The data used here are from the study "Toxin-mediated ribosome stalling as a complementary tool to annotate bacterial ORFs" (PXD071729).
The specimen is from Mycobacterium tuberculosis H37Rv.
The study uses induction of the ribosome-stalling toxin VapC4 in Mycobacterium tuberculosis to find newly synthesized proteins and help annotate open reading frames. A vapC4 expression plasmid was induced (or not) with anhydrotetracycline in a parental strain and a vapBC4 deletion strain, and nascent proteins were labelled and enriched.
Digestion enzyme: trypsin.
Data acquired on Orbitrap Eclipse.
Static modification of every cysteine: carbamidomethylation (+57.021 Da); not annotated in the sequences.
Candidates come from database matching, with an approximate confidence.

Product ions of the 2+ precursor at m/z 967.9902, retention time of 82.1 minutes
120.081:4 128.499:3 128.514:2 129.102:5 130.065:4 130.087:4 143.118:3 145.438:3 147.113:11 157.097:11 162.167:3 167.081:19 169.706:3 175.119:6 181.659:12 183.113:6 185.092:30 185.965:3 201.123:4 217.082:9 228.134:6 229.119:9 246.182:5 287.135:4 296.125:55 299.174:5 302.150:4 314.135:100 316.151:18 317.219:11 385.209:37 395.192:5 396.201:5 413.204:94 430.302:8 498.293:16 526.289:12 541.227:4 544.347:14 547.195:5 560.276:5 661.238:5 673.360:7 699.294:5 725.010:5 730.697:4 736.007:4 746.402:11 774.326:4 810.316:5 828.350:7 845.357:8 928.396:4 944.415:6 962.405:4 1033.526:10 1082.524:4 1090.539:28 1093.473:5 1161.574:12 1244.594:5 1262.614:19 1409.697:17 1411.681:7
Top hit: PSEVIFTAGGTESDNLAVK
Confidence in the match: 99%
Calculated monoisotopic mass: 1933.9633 Da | Cleavages seen: 14 of 18 | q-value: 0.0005 | Order taken from the database: P1-S2, G10-E12, S13-D14
Marked peaks:
- Imm-F, 120.081
- y1-H2O, 129.102
- y1-NH3, 130.087
- y1, 147.113
- a2, 157.097
- b2-H2O, 167.081
- b2, 185.092
- internal EV-CO, 201.123
- internal SE, 217.082
- internal NL, 228.134
- internal EV, 229.119
- y2, 246.182
- internal TAGG, 287.135
- b3-H2O, 296.125
- internal NLA, 299.174
- b3, 314.135
- internal SEV, 316.151
- y3, 317.219
- a4, 385.209
- b4-H2O, 395.192
- b4, 413.204
- y4, 430.302
- a5, 498.293
- b5, 526.289
- y5, 544.347
- b6, 673.360
- y7, 746.402
- y10, 1033.526
- y11, 1090.539
- y12, 1161.574
- y13, 1262.614
- y14, 1409.697